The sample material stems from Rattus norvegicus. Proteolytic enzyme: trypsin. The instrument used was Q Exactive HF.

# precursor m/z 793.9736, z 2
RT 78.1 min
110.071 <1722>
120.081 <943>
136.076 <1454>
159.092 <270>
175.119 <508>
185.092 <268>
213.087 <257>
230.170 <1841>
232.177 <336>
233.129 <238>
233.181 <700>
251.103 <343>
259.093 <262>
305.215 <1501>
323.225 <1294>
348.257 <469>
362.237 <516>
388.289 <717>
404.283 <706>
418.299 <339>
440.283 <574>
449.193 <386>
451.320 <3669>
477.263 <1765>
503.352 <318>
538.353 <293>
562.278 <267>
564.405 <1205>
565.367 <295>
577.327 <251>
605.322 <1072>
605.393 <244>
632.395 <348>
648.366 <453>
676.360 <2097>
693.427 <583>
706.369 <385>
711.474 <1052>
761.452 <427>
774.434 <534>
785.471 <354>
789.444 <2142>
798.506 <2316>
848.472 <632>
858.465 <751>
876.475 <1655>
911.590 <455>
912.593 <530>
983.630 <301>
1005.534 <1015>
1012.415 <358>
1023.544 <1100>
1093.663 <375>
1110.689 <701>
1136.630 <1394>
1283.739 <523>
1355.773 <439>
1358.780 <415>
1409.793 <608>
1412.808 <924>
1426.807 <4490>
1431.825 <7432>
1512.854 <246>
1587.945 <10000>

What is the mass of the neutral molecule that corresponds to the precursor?
(m/z − 1.00728) × 2 = 1585.933 Da.

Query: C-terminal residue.
K, lysine.

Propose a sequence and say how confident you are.
(+304.21)-GDQALSFLK(+304.21)
Estimated probability: 99%

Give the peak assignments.
imm(F) at 120.08; tag ion at 305.22; b1 at 362.24; y1 at 451.32; b2 at 477.26; y2 at 564.41; a3 at 577.33; b3 at 605.32; a4 at 648.37; b4 at 676.36; y3 at 711.47; a5 at 761.45; b5 at 789.44; y4 at 798.51; b6-H2O at 858.47; b6 at 876.48; y5 at 911.59; b7-H2O at 1005.53; b7 at 1023.54; y7-NH3 at 1093.66; y7 at 1110.69; b8 at 1136.63

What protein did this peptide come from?
ADP/ATP translocase 1 (Slc25a4, Q05962), residues 2 to 10.

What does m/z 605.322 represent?
Ion: b3. m/z: 605.322. Corresponds to the first 3 residues (GDQ), charge 1+.

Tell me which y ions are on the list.
y1, y2, y3, y4, y5 and y7.